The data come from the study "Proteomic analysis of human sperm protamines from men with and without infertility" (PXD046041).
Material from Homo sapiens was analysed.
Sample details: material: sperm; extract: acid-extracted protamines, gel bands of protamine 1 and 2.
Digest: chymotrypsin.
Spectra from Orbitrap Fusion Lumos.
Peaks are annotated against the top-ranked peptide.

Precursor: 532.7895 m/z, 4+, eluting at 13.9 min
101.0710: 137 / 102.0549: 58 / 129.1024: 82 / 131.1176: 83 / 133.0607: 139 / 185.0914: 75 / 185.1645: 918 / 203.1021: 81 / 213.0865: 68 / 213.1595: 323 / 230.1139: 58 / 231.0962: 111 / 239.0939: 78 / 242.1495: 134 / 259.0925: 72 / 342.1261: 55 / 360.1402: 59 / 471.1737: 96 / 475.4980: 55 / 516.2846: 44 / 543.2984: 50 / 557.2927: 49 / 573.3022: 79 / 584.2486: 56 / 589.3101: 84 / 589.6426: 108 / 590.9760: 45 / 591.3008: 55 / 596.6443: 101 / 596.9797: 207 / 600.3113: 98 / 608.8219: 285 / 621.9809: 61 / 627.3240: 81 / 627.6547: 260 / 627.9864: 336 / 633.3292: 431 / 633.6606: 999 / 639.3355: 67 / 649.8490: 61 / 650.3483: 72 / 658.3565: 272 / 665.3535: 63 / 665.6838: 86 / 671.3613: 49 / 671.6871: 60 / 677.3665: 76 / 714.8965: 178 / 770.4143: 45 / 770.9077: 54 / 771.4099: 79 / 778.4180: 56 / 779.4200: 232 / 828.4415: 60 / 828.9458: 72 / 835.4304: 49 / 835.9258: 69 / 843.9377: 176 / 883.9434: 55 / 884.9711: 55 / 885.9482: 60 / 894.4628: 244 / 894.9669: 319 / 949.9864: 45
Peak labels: 133.0607: y1 +N; 516.2846: y8^2+; 573.3022: y9^2+ +N; 608.8219: y10^2+ +A; 658.3565: y11^2+ +V; 714.8965: y12^2+ +L; 779.4200: y13^2+ +E; 843.9377: y14^2+ +E; 894.4628: y15^2+ +T; 596.6443: y15^3+; 639.3355: y16^3+ +Q; 213.1595: b2 +VL; 677.3665: b12^2+; 589.6426: b15^3+ +QRE; 600.3113: y10-NH3^2+; 649.8490: y11-NH3^2+; 770.4143: y13-H2O^2+; 770.9077: y13-NH3^2+; 835.4304: y14-NH3^2+; 885.9482: y15-NH3^2+; 949.9864: y16-NH3^2+; 185.1645: a2; 203.1021: int(TE-CO); 213.0865: int(TE-H2O); 230.1139: int(QT); 231.0962: int(TE); 242.1495: int(LQ); 259.0925: int(EE); 342.1261: int(TEE-H2O); 360.1402: int(TEE); 101.0710: imm. Q; 102.0549: imm. E; 596.9797: y15^3+ isotope; 650.3483: y11-NH3^2+ isotope; 771.4099: y13-NH3^2+ isotope; 835.9258: y14-NH3^2+ isotope; 894.9669: y15^2+ isotope
Leading candidate: VLQTEELVANKQQRETKN
Estimated confidence: confident, 99%
Alternatives: nothing close
Formula: C89H154N28O32
Backbone bonds with an ion: 12 of 17
Precursor neutral mass: 2127.129 Da
Cleavage: one end was not made by the enzyme
Residues whose order the peaks leave open: V1-L2, K11-Q12, Q13-E15, T16-K17